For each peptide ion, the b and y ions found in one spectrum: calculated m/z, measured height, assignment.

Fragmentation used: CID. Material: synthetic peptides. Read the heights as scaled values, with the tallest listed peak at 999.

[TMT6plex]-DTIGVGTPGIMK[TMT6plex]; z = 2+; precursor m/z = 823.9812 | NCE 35
345.197 : 280 = b1+;
376.276 : 260 = y1+;
446.245 : 210 = b2+;
507.316 : 180 = y2+;
516.310 : 20 = y8++;
544.820 : 30 = y9++;
559.329 : 210 = b3+;
616.350 : 380 = b4+;
620.400 : 50 = y3+;
651.886 : 20 = y11++;
677.422 : 70 = y4+;
715.419 : 480 = b5+;
772.440 : 240 = b6+;
774.474 : 999 = y5+;
873.488 : 440 = b7+;
875.522 : 180 = y6+;
932.544 : 609 = y7+;
970.541 : 10 = b8+;
1027.562 : 60 = b9+;
1031.612 : 110 = y8+;
1088.634 : 420 = y9+;
1140.646 : 110 = b10+;
1201.718 : 80 = y10+;
1271.687 : 100 = b11+;
1302.765 : 140 = y11+

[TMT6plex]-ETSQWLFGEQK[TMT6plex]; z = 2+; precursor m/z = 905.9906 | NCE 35
359.213 : 220 = b1+;
376.276 : 250 = y1+;
460.260 : 150 = b2+;
504.334 : 470 = y2+;
547.292 : 170 = b3+;
632.848 : 20 = y8++;
633.377 : 130 = y3+;
675.351 : 539 = b4+;
676.364 : 100 = y9++;
690.398 : 909 = y4+;
837.467 : 999 = y5+;
861.430 : 659 = b5+;
950.551 : 699 = y6+;
974.514 : 839 = b6+;
1121.583 : 559 = b7+;
1136.630 : 579 = y7+;
1178.604 : 140 = b8+;
1264.689 : 160 = y8+;
1307.647 : 420 = b9+;
1351.721 : 220 = y9+;
1435.706 : 210 = b10+;
1452.768 : 340 = y10+

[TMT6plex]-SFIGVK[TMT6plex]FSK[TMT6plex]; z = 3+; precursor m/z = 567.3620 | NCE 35
188.642 : 50 = y1++;
317.202 : 250 = b1+;
376.276 : 220 = y1+;
463.308 : 400 = y2+;
464.271 : 539 = b2+;
484.321 : 689 = y4++;
533.855 : 240 = y5++;
545.855 : 999 = b6++;
562.366 : 230 = y6++;
577.355 : 290 = b3+;
610.376 : 629 = y3+;
619.389 : 879 = b7++;
634.376 : 260 = b4+;
662.905 : 300 = b8++;
692.442 : 969 = y8++;
733.445 : 240 = b5+;
967.634 : 220 = y4+;
1090.703 : 20 = b6+;
1123.724 : 80 = y6+;
1324.803 : 10 = b8+

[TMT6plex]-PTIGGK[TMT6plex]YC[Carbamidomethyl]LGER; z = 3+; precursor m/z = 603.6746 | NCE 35
175.119 : 44 = y1+;
361.183 : 22 = y3+;
428.271 : 67 = b2+;
474.267 : 44 = y4+;
506.831 : 166 = b6++;
541.355 : 100 = b3+;
577.813 : 44 = y7++;
588.363 : 189 = b7++;
634.835 : 244 = y9++;
655.398 : 33 = b5+;
668.378 : 300 = b8++;
691.377 : 133 = y10++;
724.920 : 166 = b9++;
741.900 : 100 = y11++;
753.431 : 133 = b10++;
797.361 : 44 = y6+;
817.952 : 999 = b11++;
1268.662 : 22 = y9+

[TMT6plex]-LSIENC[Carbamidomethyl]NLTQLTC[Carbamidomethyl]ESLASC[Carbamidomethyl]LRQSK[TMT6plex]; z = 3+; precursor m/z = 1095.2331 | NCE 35
343.254 : 174 = b1+;
376.276 : 174 = y1+;
430.286 : 217 = b2+;
463.308 : 109 = y2+;
510.795 : 65 = y6++;
543.370 : 195 = b3+;
554.311 : 43 = y7++;
589.829 : 65 = y8++;
591.366 : 130 = y3+;
646.371 : 109 = y9++;
672.413 : 434 = b4+;
689.887 : 369 = y10++;
747.467 : 87 = y4+;
754.409 : 65 = y11++;
786.456 : 195 = b5+;
834.424 : 109 = y12++;
860.552 : 130 = y5+;
884.948 : 391 = y13++;
941.490 : 304 = y14++;
946.487 : 195 = b6+;
1005.519 : 239 = y15++;
1020.582 : 348 = y6+;
1056.043 : 326 = y16++;
1060.529 : 456 = b7+;
1107.614 : 195 = y7+;
1112.585 : 130 = y17++;
1169.606 : 174 = y18++;
1173.614 : 239 = b8+;
1178.651 : 348 = y8+;
1249.622 : 348 = y19++;
1274.661 : 239 = b9+;
1291.735 : 152 = y9+;
1306.643 : 586 = y20++;
1347.167 : 87 = b21++;
1371.165 : 652 = y21++;
1378.767 : 239 = y10+;
1402.720 : 261 = b10+;
1411.196 : 43 = b22++;
1427.707 : 282 = y22++;
1454.712 : 87 = b23++;
1471.223 : 999 = y23++;
1507.810 : 109 = y11+;
1515.804 : 261 = b11+;
1616.852 : 109 = b12+;
1667.841 : 109 = y12+;
1768.888 : 130 = y13+;
1776.882 : 22 = b13+;
1881.972 : 65 = y14+;
1905.925 : 87 = b14+;
1992.957 : 43 = b15+

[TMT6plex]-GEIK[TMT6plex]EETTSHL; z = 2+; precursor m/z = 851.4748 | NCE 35
269.161 : 40 = y2+;
287.192 : 10 = b1+;
356.193 : 30 = y3+;
416.234 : 70 = b2+;
457.241 : 30 = y4+;
508.313 : 50 = b5++;
529.318 : 40 = b3+;
558.288 : 90 = y5+;
572.834 : 100 = b6++;
623.358 : 70 = b7++;
643.861 : 20 = y9++;
673.882 : 140 = b8++;
687.331 : 50 = y6+;
708.383 : 310 = y10++;
717.398 : 250 = b9++;
785.927 : 999 = b10++;
816.373 : 50 = y7+;
886.576 : 50 = b4+;
1015.619 : 110 = b5+;
1144.661 : 130 = b6+;
1173.631 : 60 = y8+;
1245.709 : 60 = b7+;
1286.715 : 60 = y9+;
1346.757 : 60 = b8+;
1415.758 : 70 = y10+;
1433.789 : 110 = b9+

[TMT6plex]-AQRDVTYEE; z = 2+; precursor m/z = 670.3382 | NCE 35
277.103 : 20 = y2+;
301.207 : 50 = b1+;
350.701 : 340 = b4++;
400.235 : 40 = b5++;
429.266 : 60 = b2+;
440.166 : 30 = y3+;
450.759 : 80 = b6++;
532.290 : 240 = b7++;
541.214 : 40 = y4+;
585.367 : 40 = b3+;
596.812 : 999 = b8++;
640.282 : 70 = y5+;
700.394 : 120 = b4+;
799.462 : 50 = b5+;
900.510 : 70 = b6+;
911.411 : 30 = y7+;
1039.469 : 30 = y8+;
1063.573 : 50 = b7+;
1192.616 : 20 = b8+

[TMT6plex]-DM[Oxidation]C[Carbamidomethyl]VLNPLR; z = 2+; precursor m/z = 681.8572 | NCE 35
288.203 : 30 = y2+;
345.197 : 509 = b1+;
385.256 : 230 = y3+;
492.233 : 50 = b2+;
499.299 : 120 = y4+;
612.383 : 170 = y5+;
652.263 : 999 = b3+;
711.451 : 100 = y6+;
751.332 : 150 = b4+;
864.416 : 250 = b5+;
871.482 : 160 = y7+;
978.459 : 559 = b6+;
1018.517 : 290 = y8+;
1075.511 : 30 = b7+;
1188.595 : 300 = b8+

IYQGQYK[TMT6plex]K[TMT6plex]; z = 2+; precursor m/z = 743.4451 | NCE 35
277.155 : 37 = b2+;
376.276 : 296 = y1+;
512.831 : 111 = y4++;
541.342 : 259 = y5++;
555.811 : 148 = b7++;
605.371 : 999 = y6++;
686.903 : 777 = y7++;
733.534 : 555 = y2+;
896.597 : 148 = y3+;
1024.656 : 74 = y4+;
1081.677 : 148 = y5+;
1110.615 : 296 = b7+;
1209.736 : 37 = y6+

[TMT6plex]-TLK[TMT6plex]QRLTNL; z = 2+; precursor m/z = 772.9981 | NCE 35
331.218 : 30 = b1+;
444.302 : 30 = b2+;
465.313 : 20 = b4++;
543.363 : 180 = b5++;
551.351 : 20 = y7++;
599.905 : 50 = b6++;
607.893 : 50 = y8++;
616.378 : 50 = y5+;
650.429 : 80 = b7++;
707.451 : 999 = b8++;
744.436 : 70 = y6+;
801.560 : 60 = b3+;
929.618 : 40 = b4+;
1101.694 : 70 = y7+;
1198.804 : 10 = b6+;
1214.778 : 70 = y8+;
1299.851 : 10 = b7+